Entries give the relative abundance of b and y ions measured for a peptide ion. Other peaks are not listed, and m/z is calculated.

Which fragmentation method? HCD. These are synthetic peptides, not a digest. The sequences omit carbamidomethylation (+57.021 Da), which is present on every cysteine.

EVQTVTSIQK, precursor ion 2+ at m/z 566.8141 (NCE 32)
MZ 147.113, y 18, ann y1
MZ 229.118, y 15, ann b2
MZ 275.171, y 26, ann y2
MZ 338.205, y 2, ann y6 2+
MZ 357.177, y 9, ann b3
MZ 388.255, y 12, ann y3
MZ 452.759, y 3, ann y8 2+
MZ 458.225, y 3, ann b4
MZ 475.287, y 36, ann y4
MZ 502.293, y 2, ann y9 2+
MZ 557.293, y 2, ann b5
MZ 576.335, y 100, ann y5
MZ 675.404, y 43, ann y6
MZ 776.451, y 68, ann y7
MZ 904.510, y 30, ann y8

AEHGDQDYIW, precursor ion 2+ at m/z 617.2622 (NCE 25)
MZ 205.097, y 67, ann y1
MZ 318.181, y 15, ann y2
MZ 338.146, y 2, ann b3
MZ 377.144, y 3, ann b7 2+
MZ 458.675, y 10, ann b8 2+
MZ 510.194, y 2, ann b5
MZ 515.217, y 2, ann b9 2+
MZ 638.253, y 3, ann b6
MZ 753.280, y 19, ann b7
MZ 916.343, y 86, ann b8
MZ 1029.427, y 100, ann b9

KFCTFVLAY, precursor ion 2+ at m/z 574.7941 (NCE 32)
MZ 182.081, y 100, ann y1
MZ 253.118, y 46, ann y2
MZ 276.171, y 1, ann b2
MZ 342.662, y 2, ann b5 2+
MZ 366.202, y 2, ann y3
MZ 392.197, y 3, ann b6 2+
MZ 436.201, y 4, ann b3
MZ 537.249, y 7, ann b4
MZ 684.317, y 30, ann b5
MZ 783.386, y 87, ann b6
MZ 896.470, y 48, ann b7
MZ 967.507, y 16, ann b8

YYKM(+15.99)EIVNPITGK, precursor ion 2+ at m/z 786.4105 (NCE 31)
MZ 147.113, y 22, ann y1
MZ 204.134, y 51, ann y2
MZ 305.182, y 99, ann y3
MZ 327.134, y 22, ann b2
MZ 418.266, y 6, ann y4
MZ 455.229, y 16, ann b3
MZ 515.319, y 90, ann y5
MZ 529.255, y 9, ann b8 2+
MZ 577.781, y 7, ann b9 2+
MZ 602.264, y 13, ann b4
MZ 623.347, y 100, ann y11 2+
MZ 629.362, y 50, ann y6
MZ 704.879, y 29, ann y12 2+
MZ 728.430, y 54, ann y7
MZ 731.307, y 14, ann b5
MZ 841.514, y 31, ann y8
MZ 844.391, y 19, ann b6
MZ 943.459, y 19, ann b7
MZ 970.557, y 54, ann y9
MZ 1057.502, y 36, ann b8
MZ 1117.592, y 71, ann y10
MZ 1245.687, y 18, ann y11
MZ 1267.639, y 11, ann b10